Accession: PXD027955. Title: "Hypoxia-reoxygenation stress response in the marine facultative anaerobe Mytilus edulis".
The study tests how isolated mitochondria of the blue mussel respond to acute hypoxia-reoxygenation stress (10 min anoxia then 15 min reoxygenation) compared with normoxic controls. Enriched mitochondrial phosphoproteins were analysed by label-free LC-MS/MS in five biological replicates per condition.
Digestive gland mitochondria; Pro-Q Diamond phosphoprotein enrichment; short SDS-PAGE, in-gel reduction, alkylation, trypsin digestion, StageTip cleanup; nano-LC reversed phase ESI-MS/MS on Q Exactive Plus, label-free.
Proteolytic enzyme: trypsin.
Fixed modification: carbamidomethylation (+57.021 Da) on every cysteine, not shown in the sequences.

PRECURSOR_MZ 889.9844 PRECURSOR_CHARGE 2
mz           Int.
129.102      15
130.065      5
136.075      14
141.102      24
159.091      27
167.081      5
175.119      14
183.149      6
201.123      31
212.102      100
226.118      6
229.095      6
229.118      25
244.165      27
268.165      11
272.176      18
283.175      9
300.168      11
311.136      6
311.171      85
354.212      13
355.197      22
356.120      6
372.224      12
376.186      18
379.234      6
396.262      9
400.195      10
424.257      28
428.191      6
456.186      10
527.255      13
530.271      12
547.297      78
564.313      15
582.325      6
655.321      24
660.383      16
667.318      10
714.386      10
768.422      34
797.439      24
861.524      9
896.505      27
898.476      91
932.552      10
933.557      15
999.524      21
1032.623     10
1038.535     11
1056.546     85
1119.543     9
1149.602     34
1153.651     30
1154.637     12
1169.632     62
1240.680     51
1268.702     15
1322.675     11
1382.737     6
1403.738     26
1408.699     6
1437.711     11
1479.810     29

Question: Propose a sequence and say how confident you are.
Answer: LWPNVLGTPSGWVQPK
Estimated confidence: 0.99

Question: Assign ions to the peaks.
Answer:
129.102  y1-H2O
159.091  imm(W)
244.165  y2
272.176  a2
300.168  b2
311.171  int. PNV
354.212  y3-H2O
355.197  y3-NH3
372.224  y3
424.257  int. PNVL
428.191  int. PSGW
582.325  int. PNVLGT
655.321  int. PSGWVQ
714.386  y6
898.476  y8
999.524  y9
1038.535  y10-H2O
1056.546  y10
1169.632  y11
1268.702  y12
1382.737  y13
1479.810  y14
Further peaks fit a co-eluting peptide: DIFYSGSIVHIPQFR, 2+, precursor 889.97. Ions: y1 175.119, b2 229.118, b3 376.186, y4 547.297, y5 660.383, y6 797.439, y7 896.505, b10 1119.543, y10 1153.651, y11 1240.680, y12 1403.738